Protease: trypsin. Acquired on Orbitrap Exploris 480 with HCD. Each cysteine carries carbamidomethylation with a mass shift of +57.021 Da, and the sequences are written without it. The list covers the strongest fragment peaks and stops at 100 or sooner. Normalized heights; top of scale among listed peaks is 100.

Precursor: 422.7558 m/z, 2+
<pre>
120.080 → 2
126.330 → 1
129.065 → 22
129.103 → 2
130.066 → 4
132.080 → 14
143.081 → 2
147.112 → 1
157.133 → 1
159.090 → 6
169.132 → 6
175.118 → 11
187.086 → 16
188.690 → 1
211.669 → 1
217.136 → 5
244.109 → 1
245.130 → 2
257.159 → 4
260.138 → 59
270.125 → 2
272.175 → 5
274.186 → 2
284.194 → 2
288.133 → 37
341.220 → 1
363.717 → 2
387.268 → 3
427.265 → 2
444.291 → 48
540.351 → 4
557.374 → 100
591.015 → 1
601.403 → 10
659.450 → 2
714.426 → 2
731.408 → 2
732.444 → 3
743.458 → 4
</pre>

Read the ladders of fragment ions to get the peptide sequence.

The 2+ precursor ion, m/z 422.7558, has neutral mass 843.497 Da.

y ladder as read from the C-terminus, with water plus a proton (19.018) as the base:
y1 175.118: +156.100 = R
y2 274.186: +99.068 = V
y3 387.268: +113.082 = L/I
y4 444.291: +57.023 = G
y5 557.374: +113.083 = L/I
y6 743.458: +186.084 = W
From the last y ion to the intact peptide (MH+): 101.05 = T

This spectrum was matched to TWIGLVR, which has a computed mass of 843.497 Da. Telling L from I takes more than these masses.

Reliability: very strong
Annotation:
y5+: 557.374
a2+: 260.138
y4+: 444.291
b2+: 288.133
y1+: 175.118
immonium W: 159.090
y6+: 743.458
y2-NH3+: 257.159
y5-NH3+: 540.351
y3+: 387.268
y4-NH3+: 427.265
y6-NH3++: 363.717
int. IGL: 284.194
y2+: 274.186
b2-H2O+: 270.125